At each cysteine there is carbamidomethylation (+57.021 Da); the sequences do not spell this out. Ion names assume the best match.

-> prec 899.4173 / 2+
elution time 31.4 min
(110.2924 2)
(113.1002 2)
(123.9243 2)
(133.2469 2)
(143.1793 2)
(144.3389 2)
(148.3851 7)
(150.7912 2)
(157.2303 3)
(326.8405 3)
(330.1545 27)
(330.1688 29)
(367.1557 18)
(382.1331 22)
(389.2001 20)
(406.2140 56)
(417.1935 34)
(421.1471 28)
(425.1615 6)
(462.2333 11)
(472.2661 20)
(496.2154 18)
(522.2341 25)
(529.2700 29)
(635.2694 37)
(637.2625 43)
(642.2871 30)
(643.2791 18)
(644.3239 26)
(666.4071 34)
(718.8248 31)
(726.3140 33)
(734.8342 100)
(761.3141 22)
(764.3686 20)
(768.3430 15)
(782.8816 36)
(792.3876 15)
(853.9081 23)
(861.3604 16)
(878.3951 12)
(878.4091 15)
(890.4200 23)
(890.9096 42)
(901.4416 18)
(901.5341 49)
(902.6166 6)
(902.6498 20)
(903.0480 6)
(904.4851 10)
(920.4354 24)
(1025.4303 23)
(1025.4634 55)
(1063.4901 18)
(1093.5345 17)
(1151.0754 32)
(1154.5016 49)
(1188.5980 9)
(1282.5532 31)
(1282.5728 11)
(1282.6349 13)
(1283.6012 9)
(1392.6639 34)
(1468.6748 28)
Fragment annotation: y3 +CVK (406.2140); y6 +KDD (764.3686); y7 +N (878.4091); y8 +F (1025.4634); y9 +E (1154.5016); y11 +GA (1282.5728); y13 +SV (1468.6748); y13++ (734.8342); b3 +SEI (330.1688); b4 +S (417.1935); b7 +VGA (644.3239); b9 +EF (920.4354); y7-NH3 (861.3604); y13-NH3++ (726.3140); y14-NH3++ (782.8816); a4 (389.2001); p-H2O++ (890.4200); p-NH3++ (890.9096)
Candidates, best first: {"SEISVGAEFNKDDCVK": 0.99}
Modified residues: only the fixed ones; Calculated mass: 1796.8251 Da; Matched intensity: 43%; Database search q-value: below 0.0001; Source protein: Complement component C9 (C9, P02748); Protein's organism: Homo sapiens; Peptide ends: one end was not made by the enzyme; Residues the ladder does not order: S1-I3, G6-A7, K11-D13, C14-K16

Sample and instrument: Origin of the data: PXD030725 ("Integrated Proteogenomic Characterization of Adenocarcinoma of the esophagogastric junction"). The specimen is from Homo sapiens. Sample conditions: material: esophagogastric junction tissue. Proteolysis was carried out with trypsin. Instrument | autoflex.